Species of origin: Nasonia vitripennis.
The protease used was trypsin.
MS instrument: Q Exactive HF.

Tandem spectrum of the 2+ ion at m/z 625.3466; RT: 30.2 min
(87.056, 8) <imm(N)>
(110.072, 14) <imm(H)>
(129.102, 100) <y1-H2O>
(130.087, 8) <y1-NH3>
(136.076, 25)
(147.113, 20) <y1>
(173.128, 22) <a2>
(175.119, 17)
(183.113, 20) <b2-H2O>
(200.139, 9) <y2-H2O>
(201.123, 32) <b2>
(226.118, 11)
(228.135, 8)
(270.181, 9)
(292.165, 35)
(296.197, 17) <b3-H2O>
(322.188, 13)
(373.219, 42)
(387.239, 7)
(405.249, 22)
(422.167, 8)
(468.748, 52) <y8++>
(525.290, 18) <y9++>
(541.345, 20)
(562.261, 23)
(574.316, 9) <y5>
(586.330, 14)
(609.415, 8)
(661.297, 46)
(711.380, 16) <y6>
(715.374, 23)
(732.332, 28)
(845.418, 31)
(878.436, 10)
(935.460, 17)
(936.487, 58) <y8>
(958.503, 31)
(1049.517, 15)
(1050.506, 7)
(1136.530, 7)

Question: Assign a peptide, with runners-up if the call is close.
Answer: VTLPQHLENAK
Estimated probability: 0.99
Likely interfering peptide: LSNGYENVPTR (2+), giving y1 175.119, y3 373.219, y5 586.330, y6 715.374, y7 878.436, y8 935.460, y10 1136.530